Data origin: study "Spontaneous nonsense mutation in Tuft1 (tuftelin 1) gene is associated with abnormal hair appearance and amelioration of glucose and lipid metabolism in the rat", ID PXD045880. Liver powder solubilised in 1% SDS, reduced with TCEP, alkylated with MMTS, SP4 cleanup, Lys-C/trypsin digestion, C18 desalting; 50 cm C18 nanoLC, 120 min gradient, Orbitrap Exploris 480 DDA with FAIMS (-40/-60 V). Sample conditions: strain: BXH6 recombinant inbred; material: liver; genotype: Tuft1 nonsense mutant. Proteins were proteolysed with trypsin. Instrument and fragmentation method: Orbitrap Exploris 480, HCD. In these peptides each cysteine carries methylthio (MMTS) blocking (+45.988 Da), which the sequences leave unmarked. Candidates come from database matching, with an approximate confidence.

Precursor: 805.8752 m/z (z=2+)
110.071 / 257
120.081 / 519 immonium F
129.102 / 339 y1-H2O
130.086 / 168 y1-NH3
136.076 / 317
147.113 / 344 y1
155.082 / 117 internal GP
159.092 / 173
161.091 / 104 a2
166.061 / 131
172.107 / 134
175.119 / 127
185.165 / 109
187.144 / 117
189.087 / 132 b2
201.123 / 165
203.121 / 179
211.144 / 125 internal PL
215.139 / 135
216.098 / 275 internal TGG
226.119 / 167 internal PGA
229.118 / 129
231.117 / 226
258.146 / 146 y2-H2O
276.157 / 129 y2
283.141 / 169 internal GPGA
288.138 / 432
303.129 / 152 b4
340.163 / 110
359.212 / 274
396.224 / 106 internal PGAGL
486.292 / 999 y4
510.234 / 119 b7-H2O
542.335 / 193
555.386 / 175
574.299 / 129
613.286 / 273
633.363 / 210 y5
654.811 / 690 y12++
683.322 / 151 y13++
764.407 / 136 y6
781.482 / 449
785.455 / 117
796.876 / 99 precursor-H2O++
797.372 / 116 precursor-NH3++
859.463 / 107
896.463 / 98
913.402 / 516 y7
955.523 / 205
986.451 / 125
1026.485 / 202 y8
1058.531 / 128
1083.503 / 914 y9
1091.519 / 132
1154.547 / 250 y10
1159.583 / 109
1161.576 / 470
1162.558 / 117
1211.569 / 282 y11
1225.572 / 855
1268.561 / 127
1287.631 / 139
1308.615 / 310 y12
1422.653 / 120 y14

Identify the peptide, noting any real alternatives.
STGGPGAGLCMFPLEK
ID confidence: secure